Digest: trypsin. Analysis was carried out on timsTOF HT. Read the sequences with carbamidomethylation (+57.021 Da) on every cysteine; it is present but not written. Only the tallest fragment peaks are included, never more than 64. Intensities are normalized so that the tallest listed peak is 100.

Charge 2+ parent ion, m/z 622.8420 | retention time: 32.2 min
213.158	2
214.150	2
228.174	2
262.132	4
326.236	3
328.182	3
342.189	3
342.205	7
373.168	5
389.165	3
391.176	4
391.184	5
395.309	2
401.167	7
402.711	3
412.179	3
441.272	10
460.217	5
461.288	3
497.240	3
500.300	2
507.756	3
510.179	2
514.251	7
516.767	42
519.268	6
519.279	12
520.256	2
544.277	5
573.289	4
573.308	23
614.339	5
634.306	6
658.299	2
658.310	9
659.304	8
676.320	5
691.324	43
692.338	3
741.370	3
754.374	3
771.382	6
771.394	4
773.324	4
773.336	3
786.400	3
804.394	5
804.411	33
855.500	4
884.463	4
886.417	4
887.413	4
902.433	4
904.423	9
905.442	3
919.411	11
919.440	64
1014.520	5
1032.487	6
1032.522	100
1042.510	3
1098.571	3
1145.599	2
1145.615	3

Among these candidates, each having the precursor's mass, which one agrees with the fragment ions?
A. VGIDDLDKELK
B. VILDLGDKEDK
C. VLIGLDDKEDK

B: VILDLGDKEDK. The counts of b and y ions that match are 3 for A, 14 for B and 11 for C.

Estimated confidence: confident, 99%
Assigned peaks:
  213.16 b2
  342.21 internal ILD
  391.18 y3
  401.17 internal DLGD
  402.71 y7^2
  441.27 b4
  507.76 y9-H2O^2
  516.77 y9^2
  519.28 y4
  573.31 y10^2
  634.31 y5
  691.32 y6
  786.40 y7-H2O
  804.41 y7
  919.44 y8
  1014.52 y9-H2O
  1032.52 y9
  1098.57 b10
  1145.60 y10